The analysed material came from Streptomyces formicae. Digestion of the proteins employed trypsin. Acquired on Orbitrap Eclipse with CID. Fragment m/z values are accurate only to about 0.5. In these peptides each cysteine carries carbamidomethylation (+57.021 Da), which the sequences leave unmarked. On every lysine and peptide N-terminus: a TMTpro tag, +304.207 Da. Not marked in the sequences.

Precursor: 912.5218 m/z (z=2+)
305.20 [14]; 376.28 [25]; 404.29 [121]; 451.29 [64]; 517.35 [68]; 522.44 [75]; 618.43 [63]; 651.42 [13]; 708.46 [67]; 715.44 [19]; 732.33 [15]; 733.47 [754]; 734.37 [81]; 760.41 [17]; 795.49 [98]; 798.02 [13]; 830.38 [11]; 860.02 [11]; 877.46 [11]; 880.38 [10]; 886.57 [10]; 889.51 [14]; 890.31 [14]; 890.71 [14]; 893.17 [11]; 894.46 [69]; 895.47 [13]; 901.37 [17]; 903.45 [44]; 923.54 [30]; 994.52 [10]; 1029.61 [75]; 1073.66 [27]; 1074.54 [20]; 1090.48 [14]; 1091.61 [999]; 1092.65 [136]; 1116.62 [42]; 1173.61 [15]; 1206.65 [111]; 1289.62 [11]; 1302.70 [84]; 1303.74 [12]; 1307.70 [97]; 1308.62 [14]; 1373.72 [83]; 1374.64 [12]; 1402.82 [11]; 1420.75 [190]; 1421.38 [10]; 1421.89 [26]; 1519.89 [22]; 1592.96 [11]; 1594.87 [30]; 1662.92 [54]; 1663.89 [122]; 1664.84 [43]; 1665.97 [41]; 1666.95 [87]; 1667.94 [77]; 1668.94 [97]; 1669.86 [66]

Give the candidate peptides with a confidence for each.
1. VLTDPAQSGEAK: 0.99

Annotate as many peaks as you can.
  376.28 a1+
  404.29 b1+
  451.29 y1+
  517.35 b2+
  522.44 y2+
  618.43 b3+
  651.42 y3+
  708.46 y4+
  733.47 b4+
  734.37 b4+ isotope
  795.49 y5+
  903.45 precursor-H2O++
  923.54 y6+
  1029.61 b7+
  1073.66 y8-H2O+
  1091.61 y8+
  1092.65 y8+ isotope
  1116.62 b8+
  1173.61 b9+
  1206.65 y9+
  1302.70 b10+
  1303.74 b10+ isotope
  1307.70 y10+
  1308.62 y10+ isotope
  1373.72 b11+
  1374.64 b11+ isotope
  1420.75 y11+

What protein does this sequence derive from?
ATP synthase subunit delta (atpH, A0A291QG59), residues 52 to 63.

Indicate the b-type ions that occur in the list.
b1, b2, b3, b4, b7, b8, b9, b10 and b11.